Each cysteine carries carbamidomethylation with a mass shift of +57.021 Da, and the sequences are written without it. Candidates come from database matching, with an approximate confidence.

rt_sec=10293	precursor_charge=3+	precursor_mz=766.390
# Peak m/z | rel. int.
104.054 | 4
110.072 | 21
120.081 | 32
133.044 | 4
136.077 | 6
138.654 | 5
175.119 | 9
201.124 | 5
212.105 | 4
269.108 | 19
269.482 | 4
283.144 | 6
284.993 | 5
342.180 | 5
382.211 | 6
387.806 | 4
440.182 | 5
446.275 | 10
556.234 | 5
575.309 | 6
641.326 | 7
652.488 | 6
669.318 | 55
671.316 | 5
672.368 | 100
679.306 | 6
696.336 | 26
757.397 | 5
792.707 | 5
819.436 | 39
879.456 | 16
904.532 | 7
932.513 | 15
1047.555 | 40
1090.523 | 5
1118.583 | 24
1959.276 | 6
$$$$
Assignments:
ion	m/z
imm(M)	104.054
imm(H)	110.072
imm(F)	120.081
y1	175.119
b2	269.108
y4	446.275
b4	556.234
y5	575.309
a5	641.326
b5	669.318
y6	672.368
y7	819.436
b7	879.456
y8	932.513
y9	1047.555
y10	1118.583
Interpretation: HMTWIPLGN(+0.98)QADLFPEGTIR - uncertain; else HMTWIPLGNQADLFPEGTIR isolated at M+1 - outside chance; else HMTWIPLGNQ(+0.98)ADLFPEGTIR - outside chance
Protein match: DNA-directed RNA polymerases I and III subunit RPAC1 (POLR1C, O15160)

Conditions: The sample material stems from Homo sapiens. Recorded for this sample: material: cell line. For digestion, trypsin was used. MS/MS fragmentation: HCD.